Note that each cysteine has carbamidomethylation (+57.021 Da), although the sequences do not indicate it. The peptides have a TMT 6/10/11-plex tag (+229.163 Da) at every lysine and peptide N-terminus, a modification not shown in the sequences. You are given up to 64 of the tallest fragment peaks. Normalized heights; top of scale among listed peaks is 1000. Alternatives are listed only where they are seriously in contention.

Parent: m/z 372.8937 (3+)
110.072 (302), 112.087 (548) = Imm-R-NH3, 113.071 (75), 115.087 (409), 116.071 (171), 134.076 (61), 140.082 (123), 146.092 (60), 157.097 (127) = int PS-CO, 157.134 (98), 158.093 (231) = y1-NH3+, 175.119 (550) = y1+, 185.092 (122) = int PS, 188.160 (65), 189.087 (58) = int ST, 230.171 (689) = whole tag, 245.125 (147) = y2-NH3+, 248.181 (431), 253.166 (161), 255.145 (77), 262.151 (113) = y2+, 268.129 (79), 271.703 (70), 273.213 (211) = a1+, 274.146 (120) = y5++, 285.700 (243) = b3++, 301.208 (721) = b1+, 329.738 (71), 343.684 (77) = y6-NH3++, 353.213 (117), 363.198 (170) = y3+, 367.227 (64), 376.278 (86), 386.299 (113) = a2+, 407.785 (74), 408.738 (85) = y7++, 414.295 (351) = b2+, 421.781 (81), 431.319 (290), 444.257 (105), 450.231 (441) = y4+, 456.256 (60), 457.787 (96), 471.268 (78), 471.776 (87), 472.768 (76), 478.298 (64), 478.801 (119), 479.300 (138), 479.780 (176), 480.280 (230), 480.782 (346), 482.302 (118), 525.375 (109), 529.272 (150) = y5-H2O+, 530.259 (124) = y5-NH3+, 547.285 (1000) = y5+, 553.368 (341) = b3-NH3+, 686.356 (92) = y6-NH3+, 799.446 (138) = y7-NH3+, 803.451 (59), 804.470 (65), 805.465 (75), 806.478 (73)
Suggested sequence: ALRPSTSR
How sure: 0.99
Runners-up: none in contention
Modifications: only the fixed ones | Calculated mass: 1115.6614 Da | Error: -1.9 ppm | Intensity explained: 58% | Bond coverage: 7 of 7 | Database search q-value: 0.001 | Protein match: Vimentin (VIM, P08670) | Organism: Homo sapiens

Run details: Sample species: Homo sapiens. Sample conditions: run type: fraction series; material: synovial tissue; mixed groups: rheumatoid arthritis pools and osteoarthritis pools; extract: high pH reversed-phase peptide fraction. Digest: trypsin. Spectra were acquired by HCD fragmentation; the instrument was Q Exactive.